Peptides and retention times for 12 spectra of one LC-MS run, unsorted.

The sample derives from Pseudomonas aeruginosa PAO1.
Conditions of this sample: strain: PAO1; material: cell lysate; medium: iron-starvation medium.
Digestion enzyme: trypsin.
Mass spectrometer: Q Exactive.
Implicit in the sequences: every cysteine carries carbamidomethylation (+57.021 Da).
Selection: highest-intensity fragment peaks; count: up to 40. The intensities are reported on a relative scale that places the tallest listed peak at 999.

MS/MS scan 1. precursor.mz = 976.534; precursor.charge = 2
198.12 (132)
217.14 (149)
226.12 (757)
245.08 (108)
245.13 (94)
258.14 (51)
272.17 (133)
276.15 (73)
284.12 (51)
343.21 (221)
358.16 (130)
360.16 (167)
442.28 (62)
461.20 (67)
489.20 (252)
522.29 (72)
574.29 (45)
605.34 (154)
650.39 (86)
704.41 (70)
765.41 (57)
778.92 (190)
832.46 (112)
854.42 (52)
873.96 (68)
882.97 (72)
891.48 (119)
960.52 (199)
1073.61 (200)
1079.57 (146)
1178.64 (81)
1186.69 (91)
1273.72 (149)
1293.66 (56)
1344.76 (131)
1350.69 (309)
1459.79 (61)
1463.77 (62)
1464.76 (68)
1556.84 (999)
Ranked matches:
1) GLPQPDASLLQQVYVAPR (confidence 99%)
Fragment assignments: 198.12: internal-PQ-CO; 226.12: internal-PQ; 272.17: y2; 284.12: internal-PDA; 343.21: y3; 442.28: y4; 605.34: y5; 704.41: y6; 778.92: y14(2+); 832.46: y7; 882.97: y16-NH3(2+); 891.48: y16(2+); 960.52: y8; 1073.61: y9; 1186.69: y10; 1273.72: y11; 1344.76: y12; 1459.79: y13; 1556.84: y14
Probably co-isolated: MLDEIGDVSNIDKFVEK (2+, m/z 976.49): 245.13: b2; 276.15: y2; 360.16: b3; 489.20: b4; 522.29: y4; 650.39: y5; 765.41: y6; 1079.57: y9; 1178.64: y10; 1293.66: y11; 1350.69: y12; 1463.77: y13
Eluted at 116.1 min

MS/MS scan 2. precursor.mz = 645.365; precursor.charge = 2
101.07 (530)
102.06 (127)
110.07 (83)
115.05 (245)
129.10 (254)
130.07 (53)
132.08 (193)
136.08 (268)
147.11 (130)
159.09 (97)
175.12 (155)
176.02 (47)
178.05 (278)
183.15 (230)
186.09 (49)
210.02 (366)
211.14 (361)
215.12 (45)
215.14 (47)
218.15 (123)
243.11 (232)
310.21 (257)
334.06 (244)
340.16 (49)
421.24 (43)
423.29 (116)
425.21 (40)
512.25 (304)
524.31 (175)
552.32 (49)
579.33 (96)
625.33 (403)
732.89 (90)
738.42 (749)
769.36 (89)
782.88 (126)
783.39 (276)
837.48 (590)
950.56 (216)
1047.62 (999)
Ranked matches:
1) GGQPLVLISSYR (confidence 99%)
Fragment assignments: 101.07: Imm-Q; 115.05: b2; 136.08: Imm-Y; 175.12: y1; 183.15: internal-PL-CO; 186.09: internal-GQ; 211.14: internal-PL; 215.12: a3; 243.11: b3; 310.21: internal-PLV; 340.16: b4; 423.29: internal-PLVL; 425.21: y3; 512.25: y4; 524.31: y9(2+); 552.32: b6; 579.33: y10-H2O(2+); 625.33: y5; 738.42: y6; 837.48: y7; 950.56: y8; 1047.62: y9
Eluted at 97.3 min

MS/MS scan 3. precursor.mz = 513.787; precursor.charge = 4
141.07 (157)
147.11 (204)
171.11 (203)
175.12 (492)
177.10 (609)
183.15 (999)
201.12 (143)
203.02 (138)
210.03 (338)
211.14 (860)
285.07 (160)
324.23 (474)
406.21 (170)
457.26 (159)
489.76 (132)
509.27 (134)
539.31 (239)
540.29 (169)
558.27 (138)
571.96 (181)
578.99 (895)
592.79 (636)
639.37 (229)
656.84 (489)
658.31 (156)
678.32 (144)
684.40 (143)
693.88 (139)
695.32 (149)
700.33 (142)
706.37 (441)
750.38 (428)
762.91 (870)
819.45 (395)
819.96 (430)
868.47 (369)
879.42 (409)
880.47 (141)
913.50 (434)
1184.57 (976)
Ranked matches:
1) LGFPLIVKPAHEGSSIGMAK (confidence 99%)
Fragment assignments: 147.11: y1; 171.11: b2; 183.15: internal-PL-CO; 201.12: y2-NH3; 211.14: internal-PL; 324.23: internal-PLI; 406.21: y4; 578.99: y17(3+); 592.79: y12(2+); 656.84: y13(2+); 706.37: y14(2+); 750.38: y8; 762.91: y15(2+); 819.45: y16(2+); 879.42: y9; 1184.57: y12
Eluted at 116.5 min

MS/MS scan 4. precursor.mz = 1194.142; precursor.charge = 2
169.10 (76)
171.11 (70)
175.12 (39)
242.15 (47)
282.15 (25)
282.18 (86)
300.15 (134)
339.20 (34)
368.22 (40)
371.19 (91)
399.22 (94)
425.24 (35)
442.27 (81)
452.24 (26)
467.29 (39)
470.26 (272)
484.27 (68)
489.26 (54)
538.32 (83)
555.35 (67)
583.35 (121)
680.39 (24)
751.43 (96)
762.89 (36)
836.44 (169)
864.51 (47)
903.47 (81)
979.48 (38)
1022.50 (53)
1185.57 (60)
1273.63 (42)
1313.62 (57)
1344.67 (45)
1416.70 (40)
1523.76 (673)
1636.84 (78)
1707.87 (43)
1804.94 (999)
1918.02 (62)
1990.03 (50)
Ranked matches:
1) GLEVALPALPIQYADYALWQR (confidence 99%)
Fragment assignments: 169.10: internal-PA; 171.11: b2; 175.12: y1; 242.15: internal-IQ; 282.18: internal-ALP; 300.15: b3; 339.20: internal-PIQ; 399.22: b4; 442.27: a5; 470.26: b5; 489.26: y3; 555.35: a6; 583.35: b6; 680.39: b7; 751.43: b8; 836.44: y6; 864.51: b9; 1022.50: y8; 1185.57: y9; 1313.62: y10; 1523.76: y12; 1636.84: y13; 1707.87: y14; 1804.94: y15; 1918.02: y16
Eluted at 129.8 min

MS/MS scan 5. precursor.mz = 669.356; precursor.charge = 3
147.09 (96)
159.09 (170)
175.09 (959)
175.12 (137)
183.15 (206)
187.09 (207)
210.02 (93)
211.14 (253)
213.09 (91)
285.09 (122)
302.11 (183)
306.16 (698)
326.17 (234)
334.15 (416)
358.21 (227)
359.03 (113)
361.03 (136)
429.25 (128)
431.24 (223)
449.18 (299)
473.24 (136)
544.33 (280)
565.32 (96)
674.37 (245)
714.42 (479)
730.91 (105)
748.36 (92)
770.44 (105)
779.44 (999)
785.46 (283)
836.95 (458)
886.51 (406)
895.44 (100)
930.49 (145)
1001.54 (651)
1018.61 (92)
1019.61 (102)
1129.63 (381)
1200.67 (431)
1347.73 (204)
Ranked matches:
1) FWDPLFAKDTAGLLQQR (confidence 99%)
Fragment assignments: 159.09: Imm-W; 175.12: y1; 183.15: internal-PL-CO; 211.14: internal-PL; 213.09: internal-DP; 302.11: internal-WD; 306.16: a2; 326.17: internal-DPL; 334.15: b2; 358.21: internal-PLF; 429.25: internal-PLFA; 431.24: y3; 449.18: b3; 473.24: internal-DPLF; 565.32: y10(2+); 674.37: y12(2+); 714.42: y6; 730.91: y13(2+); 770.44: y14-H2O(2+); 779.44: y14(2+); 785.46: y7; 836.95: y15(2+); 886.51: y8; 1001.54: y9; 1129.63: y10; 1200.67: y11; 1347.73: y12
Eluted at 125.1 min

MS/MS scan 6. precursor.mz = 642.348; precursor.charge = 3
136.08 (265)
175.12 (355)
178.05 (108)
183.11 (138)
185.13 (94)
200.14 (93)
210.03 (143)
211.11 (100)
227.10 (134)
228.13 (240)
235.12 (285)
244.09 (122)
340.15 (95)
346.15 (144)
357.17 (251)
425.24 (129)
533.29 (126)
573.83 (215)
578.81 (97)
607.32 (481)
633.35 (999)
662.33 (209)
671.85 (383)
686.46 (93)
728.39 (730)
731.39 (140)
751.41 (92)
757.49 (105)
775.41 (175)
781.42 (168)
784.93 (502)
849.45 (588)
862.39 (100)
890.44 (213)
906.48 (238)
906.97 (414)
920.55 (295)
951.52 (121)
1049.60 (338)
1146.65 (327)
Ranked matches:
1) LNELLEGPTRELWQAR (confidence 99%)
Fragment assignments: 175.12: y1; 200.14: a2; 211.11: b2-NH3; 228.13: b2; 244.09: internal-NE; 340.15: b3-NH3; 357.17: b3; 578.81: y9(2+); 607.32: y10(2+); 671.85: y11(2+); 728.39: y12(2+); 784.93: y13(2+); 849.45: y14(2+); 906.48: y15(2+); 906.97: y15(2+) 13C
Eluted at 116.8 min

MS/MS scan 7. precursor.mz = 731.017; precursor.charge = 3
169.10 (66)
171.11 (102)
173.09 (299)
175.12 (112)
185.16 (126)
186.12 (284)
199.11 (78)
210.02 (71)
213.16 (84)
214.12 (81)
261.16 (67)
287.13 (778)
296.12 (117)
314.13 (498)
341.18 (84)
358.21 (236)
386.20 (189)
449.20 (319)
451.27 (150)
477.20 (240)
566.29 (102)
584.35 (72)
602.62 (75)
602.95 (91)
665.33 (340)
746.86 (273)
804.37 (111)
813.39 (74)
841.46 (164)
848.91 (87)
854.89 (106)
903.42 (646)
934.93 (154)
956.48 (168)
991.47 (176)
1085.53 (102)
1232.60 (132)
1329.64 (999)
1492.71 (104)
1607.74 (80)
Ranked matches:
1) TANVPTDYPFEDFKDIYR (confidence 99%)
Fragment assignments: 171.11: internal-PT-CO; 173.09: b2; 175.12: y1; 186.12: internal-NV-CO; 199.11: internal-PT; 214.12: internal-NV; 287.13: b3; 296.12: internal-PTD-H2O; 314.13: internal-PTD; 358.21: a4; 386.20: b4; 451.27: y3; 477.20: internal-PTDY; 566.29: y4; 665.33: y10(2+); 746.86: y11(2+); 804.37: y12(2+); 841.46: y6; 854.89: y13(2+); 903.42: y14(2+); 956.48: y7; 1085.53: y8; 1232.60: y9; 1329.64: y10; 1492.71: y11; 1607.74: y12
Eluted at 117.8 min

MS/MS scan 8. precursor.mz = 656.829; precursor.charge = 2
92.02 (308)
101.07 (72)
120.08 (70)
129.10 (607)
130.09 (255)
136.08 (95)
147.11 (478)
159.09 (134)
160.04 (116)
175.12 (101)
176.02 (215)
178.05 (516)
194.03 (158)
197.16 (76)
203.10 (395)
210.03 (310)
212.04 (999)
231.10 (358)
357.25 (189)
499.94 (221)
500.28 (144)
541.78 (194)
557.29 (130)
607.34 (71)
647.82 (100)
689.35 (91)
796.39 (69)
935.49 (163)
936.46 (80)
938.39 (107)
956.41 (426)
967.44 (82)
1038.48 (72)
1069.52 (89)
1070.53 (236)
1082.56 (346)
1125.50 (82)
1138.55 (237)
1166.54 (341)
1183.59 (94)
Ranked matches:
1) TEFGDRYSPLK (confidence 99%)
Fragment assignments: 120.08: Imm-F; 129.10: y1-H2O; 130.09: y1-NH3; 136.08: Imm-Y; 147.11: y1; 203.10: a2; 231.10: b2; 357.25: y3; 541.78: y9(2+); 607.34: y5; 647.82: prec-H2O(2+); 935.49: y8; 938.39: b8-H2O; 956.41: b8; 1082.56: y9; 1138.55: a10; 1166.54: b10
Eluted at 75.5 min

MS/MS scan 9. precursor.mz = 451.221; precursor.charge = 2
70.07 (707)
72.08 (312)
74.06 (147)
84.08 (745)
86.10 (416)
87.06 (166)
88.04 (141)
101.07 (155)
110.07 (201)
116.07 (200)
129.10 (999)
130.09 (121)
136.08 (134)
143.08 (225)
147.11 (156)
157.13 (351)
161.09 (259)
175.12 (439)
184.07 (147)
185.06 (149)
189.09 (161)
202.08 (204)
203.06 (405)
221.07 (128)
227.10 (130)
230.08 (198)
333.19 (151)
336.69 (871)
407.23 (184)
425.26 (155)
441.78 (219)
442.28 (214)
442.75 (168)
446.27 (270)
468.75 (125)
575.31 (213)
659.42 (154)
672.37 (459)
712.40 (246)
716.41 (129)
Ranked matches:
1) NDPELSAR (confidence 99%)
Fragment assignments: 70.07: Imm-P; 86.10: Imm-L/I; 87.06: a1; 88.04: Imm-D; 175.12: y1; 202.08: a2; 230.08: b2; 333.19: y3; 336.69: y6(2+); 446.27: y4; 575.31: y5; 672.37: y6
Eluted at 34.2 min

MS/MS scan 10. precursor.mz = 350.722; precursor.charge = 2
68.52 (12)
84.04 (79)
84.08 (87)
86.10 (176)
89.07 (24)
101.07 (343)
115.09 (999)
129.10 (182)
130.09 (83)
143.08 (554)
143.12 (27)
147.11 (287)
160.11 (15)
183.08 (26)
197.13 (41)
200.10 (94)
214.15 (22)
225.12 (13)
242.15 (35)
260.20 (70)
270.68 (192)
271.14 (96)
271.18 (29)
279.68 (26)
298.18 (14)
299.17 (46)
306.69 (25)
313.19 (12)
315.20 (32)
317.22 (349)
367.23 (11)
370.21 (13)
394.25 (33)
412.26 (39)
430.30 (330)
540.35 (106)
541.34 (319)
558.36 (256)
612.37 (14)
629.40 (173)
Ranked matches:
1) AAQLGLK (confidence 99%)
Fragment assignments: 84.04: Imm-Q-NH3; 84.08: Imm-K-NH3; 86.10: Imm-L/I; 101.07: Imm-Q; 115.09: a2; 129.10: y1-H2O; 130.09: y1-NH3; 143.08: b2; 147.11: y1; 200.10: internal-AQ; 214.15: internal-QL-CO; 242.15: internal-QL; 260.20: y2; 271.14: b3; 279.68: y5(2+); 299.17: internal-QLG; 306.69: y6-NH3(2+); 313.19: internal-AQL; 315.20: y6(2+); 317.22: y3; 370.21: internal-AQLG; 412.26: internal-QLGL; 430.30: y4; 541.34: y5-NH3; 558.36: y5; 612.37: y6-NH3; 629.40: y6
Eluted at 39.5 min

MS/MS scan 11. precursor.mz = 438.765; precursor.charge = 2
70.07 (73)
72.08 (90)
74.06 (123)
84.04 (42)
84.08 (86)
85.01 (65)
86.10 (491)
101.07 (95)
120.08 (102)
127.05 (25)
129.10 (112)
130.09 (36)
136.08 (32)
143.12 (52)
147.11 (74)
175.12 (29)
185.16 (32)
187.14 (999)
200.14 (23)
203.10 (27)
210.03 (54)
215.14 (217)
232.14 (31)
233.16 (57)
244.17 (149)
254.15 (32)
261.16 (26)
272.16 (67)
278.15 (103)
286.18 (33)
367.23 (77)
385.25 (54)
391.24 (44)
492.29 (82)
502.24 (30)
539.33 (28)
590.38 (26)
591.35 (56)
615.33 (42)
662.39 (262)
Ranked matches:
1) TLAVTLMK (confidence 99%)
Fragment assignments: 72.08: Imm-V; 74.06: a1; 84.08: Imm-K-NH3; 86.10: Imm-L/I; 129.10: y1-H2O; 130.09: y1-NH3; 147.11: y1; 187.14: a2; 215.14: b2; 254.15: internal-AVT-H2O; 272.16: internal-AVT; 278.15: y2; 286.18: b3; 367.23: b4-H2O; 385.25: b4; 391.24: y3; 492.29: y4; 591.35: y5; 662.39: y6
Eluted at 77.4 min

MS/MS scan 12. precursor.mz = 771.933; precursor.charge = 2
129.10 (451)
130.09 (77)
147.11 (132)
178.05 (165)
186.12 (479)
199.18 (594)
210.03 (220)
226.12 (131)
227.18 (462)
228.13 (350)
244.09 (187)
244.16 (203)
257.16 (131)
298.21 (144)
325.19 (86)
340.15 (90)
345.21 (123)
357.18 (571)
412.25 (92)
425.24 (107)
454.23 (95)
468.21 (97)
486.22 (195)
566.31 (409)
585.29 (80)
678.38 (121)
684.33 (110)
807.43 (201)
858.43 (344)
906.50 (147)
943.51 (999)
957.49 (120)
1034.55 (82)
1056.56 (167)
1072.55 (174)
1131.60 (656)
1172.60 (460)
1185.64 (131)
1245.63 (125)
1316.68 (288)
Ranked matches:
1) IIANPQVEFSVTPK (confidence 99%)
Fragment assignments: 129.10: y1-H2O; 130.09: y1-NH3; 147.11: y1; 199.18: a2; 227.18: b2; 244.16: y2; 298.21: b3; 325.19: internal-PQV; 345.21: y3; 357.18: internal-QVE; 412.25: b4; 454.23: internal-PQVE; 566.31: y10(2+); 678.38: y6; 807.43: y7; 906.50: y8; 1034.55: y9; 1131.60: y10; 1316.68: y12
Eluted at 93.0 min